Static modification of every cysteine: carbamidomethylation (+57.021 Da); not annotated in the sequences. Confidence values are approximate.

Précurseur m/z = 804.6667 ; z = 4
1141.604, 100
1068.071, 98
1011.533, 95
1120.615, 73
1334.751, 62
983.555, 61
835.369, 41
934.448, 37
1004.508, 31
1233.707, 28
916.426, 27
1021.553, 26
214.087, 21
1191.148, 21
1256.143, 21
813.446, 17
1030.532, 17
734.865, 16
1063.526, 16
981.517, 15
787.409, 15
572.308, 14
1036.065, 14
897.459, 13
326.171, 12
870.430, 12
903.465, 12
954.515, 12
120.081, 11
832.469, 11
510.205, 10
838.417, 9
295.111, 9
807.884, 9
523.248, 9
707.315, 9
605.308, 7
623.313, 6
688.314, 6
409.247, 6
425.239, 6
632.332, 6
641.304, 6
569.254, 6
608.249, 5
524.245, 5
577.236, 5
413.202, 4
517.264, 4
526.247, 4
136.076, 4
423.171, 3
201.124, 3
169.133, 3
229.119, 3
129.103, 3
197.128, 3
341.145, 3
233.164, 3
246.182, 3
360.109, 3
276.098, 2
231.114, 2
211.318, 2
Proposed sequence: FM(+15.99)QSPVEVFIDDESKLTLHGLLQYYVK [99%]
Calculated mass: 3214.6260 Da | Error: +3.6 ppm | Share of listed intensity explained: 69% | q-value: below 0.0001 | From protein: RNA helicase (BN1205_037430, B9Q0C6) | Observed mass: 3214.638 Da
Fragment assignments: immonium F at 120.081; y1-H2O at 129.103; immonium Y at 136.076; internal-PV-CO at 169.133; internal-PV at 197.128; internal-VE-CO at 201.124; internal-VE at 229.119; b2-CH4SO at 231.114; y2 at 246.182; b2 at 295.111; internal-PVE at 326.171; y3 at 409.247; internal-SPVE at 413.202; b3 at 423.171; internal-PVEV at 425.239; b4 at 510.205; y4 at 572.308; b6-H2O at 688.314; y6 at 813.446; b7 at 835.369; b8-H2O at 916.426; b8 at 934.448; y8 at 983.555; y17++ at 1011.533; y18++ at 1068.071; y9 at 1120.615; y19++ at 1141.604; y20++ at 1191.148; y10 at 1233.707; y11 at 1334.751

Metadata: Species in the dataset: Homo sapiens and Toxoplasma gondii RH. Sample details: strain: RH AP2XII-1 mAID / AP2XI-2 mAID; material: infected human foreskin fibroblast cells; genotype: AP2XII-1 and AP2XI-2 conditional double knockdown (auxin-inducible degron); treatment: indole-3-acetic acid (AP2 depletion); time: 48 h; medium: DMEM with 10% fetal bovine serum. Peptides were generated by digestion with trypsin. Data were collected on Q Exactive HF.